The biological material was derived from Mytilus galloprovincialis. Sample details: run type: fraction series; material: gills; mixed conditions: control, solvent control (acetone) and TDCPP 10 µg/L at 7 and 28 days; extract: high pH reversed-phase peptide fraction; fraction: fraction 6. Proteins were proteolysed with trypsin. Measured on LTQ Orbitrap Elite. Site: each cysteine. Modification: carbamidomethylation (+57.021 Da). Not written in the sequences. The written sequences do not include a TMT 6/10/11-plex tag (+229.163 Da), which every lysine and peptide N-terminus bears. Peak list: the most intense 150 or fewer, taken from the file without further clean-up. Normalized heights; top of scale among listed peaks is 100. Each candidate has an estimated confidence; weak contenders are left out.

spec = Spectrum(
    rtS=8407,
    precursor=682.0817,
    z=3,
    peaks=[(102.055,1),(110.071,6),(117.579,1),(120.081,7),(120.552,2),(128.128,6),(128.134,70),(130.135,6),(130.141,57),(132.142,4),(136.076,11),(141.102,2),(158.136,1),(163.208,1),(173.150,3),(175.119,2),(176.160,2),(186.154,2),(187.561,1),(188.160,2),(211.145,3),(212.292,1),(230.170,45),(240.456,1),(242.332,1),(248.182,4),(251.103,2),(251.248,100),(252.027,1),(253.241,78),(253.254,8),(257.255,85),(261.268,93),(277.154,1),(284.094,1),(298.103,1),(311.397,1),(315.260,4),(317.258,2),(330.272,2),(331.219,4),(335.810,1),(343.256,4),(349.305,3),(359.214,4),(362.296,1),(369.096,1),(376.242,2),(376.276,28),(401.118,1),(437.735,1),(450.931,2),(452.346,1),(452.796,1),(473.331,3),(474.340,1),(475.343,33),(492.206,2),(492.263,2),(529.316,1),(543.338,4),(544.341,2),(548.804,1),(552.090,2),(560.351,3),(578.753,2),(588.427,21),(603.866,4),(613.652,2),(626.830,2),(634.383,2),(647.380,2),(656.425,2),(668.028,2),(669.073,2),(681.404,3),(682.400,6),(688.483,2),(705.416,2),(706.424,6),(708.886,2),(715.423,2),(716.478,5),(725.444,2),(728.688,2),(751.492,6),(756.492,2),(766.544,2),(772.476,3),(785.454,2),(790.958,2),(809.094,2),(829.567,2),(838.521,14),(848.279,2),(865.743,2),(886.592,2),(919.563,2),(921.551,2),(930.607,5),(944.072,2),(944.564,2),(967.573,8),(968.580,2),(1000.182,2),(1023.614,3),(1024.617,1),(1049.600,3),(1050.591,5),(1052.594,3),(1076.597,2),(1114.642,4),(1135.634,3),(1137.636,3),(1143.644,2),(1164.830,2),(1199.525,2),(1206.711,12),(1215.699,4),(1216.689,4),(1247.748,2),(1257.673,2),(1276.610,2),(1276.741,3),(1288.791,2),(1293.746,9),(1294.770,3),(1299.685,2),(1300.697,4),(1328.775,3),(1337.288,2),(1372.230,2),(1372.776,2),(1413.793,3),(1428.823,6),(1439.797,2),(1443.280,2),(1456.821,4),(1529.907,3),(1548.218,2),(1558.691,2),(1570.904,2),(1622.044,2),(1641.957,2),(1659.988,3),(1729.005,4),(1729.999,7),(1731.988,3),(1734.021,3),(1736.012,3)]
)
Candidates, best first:
* EKLTFESYIVK [firm, 99%]
Modifications: only the fixed ones | Formula: C88[13C]12H161N16[15N]3O25 | Calculated mass: 2043.2225 Da | Matched intensity: 38% | Bonds covered: 10 of 10 | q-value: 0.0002 | Protein match: Cyclic nucleotide-binding domain-containing protein (MGAL_10B003172, A0A8B6H511) | Species: Mytilus galloprovincialis | Residues whose order the peaks leave open: none
Interpreted peaks: reporter at 128.134 | reporter at 130.141 | tag ion at 230.170 | y2 at 475.343 | y1 at 376.276 | y3 at 588.427 | y5 at 838.521 | b6 at 1206.711 | imm(Y) at 136.076 | b7 at 1293.746 | y6 at 967.573 | imm(F) at 120.081 | reporter at 130.135 | y4 at 751.492 | reporter at 128.128 | a8 at 1428.823 | b4 at 930.607 | b2 at 716.478 | b1 at 359.214 | y7 at 1114.642 | b6++ at 603.866 | y8 at 1215.699 | a1 at 331.219 | b8 at 1456.821 | y9 at 1328.775 | b7-NH3 at 1276.741 | b8-NH3 at 1439.797 | y6 13C at 968.580 | b9++ at 785.454 | b7++ at 647.380 | a2 at 688.483 | b3 at 829.567 | imm(E) at 102.055